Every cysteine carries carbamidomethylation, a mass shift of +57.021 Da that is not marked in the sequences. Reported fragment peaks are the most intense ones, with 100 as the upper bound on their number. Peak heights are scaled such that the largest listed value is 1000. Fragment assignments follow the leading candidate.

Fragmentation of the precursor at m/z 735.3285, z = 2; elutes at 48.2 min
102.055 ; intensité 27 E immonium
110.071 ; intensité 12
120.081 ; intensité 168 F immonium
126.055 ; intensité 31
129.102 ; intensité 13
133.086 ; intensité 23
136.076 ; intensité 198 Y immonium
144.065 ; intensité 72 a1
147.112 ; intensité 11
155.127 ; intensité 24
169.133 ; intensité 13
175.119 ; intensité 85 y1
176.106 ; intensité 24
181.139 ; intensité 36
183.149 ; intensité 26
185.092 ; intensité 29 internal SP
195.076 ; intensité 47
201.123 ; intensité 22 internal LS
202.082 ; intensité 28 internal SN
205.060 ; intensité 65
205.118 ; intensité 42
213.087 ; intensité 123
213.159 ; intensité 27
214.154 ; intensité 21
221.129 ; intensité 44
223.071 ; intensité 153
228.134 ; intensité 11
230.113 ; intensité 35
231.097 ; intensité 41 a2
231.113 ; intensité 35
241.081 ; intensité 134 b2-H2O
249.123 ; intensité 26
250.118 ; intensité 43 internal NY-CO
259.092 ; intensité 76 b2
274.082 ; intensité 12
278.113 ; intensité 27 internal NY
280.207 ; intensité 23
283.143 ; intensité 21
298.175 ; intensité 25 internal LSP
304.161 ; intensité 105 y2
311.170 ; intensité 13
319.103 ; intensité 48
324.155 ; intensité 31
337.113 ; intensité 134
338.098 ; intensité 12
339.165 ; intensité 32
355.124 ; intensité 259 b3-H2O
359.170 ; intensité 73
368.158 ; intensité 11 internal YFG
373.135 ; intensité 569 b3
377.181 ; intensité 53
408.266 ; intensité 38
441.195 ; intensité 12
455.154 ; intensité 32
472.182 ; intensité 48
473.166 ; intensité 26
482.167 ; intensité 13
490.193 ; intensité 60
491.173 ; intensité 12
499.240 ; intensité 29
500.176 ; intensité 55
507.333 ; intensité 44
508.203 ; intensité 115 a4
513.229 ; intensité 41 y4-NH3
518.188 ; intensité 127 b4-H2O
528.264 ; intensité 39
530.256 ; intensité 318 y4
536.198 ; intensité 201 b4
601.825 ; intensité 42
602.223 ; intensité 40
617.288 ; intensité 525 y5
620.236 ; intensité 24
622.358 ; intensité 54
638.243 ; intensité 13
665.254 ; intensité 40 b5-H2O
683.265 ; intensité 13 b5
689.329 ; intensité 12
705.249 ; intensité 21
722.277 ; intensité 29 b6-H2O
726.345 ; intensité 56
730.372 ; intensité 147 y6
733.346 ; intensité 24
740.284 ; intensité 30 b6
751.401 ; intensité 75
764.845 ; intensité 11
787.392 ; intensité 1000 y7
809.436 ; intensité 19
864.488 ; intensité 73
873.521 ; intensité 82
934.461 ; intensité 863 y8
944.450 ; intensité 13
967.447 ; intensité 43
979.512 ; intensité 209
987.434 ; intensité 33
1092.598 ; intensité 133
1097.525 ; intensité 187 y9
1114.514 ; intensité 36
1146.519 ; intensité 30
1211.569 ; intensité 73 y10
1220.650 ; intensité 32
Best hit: [Acetyl]-ESNYFGLSPEER [99%]
Chemical formula: C64H92N16O24 | Theoretical neutral mass: 1468.6470 Da | Cleavages seen: 9 of 11 | Measured neutral mass: 1468.642 Da | Residues whose order the peaks leave open: E1-S2, P9-E10

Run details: Taxonomy: Homo sapiens. The peptides come from proteins digested with trypsin. Fragmented by HCD.